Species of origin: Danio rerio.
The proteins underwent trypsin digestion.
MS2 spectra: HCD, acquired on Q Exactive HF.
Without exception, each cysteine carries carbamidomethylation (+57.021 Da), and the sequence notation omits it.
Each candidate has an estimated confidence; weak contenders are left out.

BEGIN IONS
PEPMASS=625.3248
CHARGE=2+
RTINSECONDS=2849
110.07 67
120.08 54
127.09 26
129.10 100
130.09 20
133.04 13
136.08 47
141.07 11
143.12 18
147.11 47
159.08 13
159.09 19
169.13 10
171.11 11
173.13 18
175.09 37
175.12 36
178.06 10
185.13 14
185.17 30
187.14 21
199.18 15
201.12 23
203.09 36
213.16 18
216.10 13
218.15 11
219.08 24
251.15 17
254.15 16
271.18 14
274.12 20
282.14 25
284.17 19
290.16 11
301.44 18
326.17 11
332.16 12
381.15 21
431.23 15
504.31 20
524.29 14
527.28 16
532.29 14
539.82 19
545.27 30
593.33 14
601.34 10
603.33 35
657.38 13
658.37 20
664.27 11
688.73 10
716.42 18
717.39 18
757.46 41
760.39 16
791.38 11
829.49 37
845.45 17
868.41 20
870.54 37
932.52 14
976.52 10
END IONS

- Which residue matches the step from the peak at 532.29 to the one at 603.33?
  The spacing comes out at 71.04. That corresponds to alanine (A), residue mass 71.04.

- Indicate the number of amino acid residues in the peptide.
  Residues: 11.

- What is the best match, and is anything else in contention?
  AMAM[+15.9949]LIATFHK (99%)

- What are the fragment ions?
  110.07 → imm H
120.08 → imm F
129.10 → y1-H2O
130.09 → y1-NH3
147.11 → y1
175.09 → a2
203.09 → b2
274.12 → b3
284.17 → y2
332.16 → internal AM[+15.9949]L
524.29 → y9^2
532.29 → y4
593.33 → precursor-CH4SO^2
603.33 → y5
829.49 → y7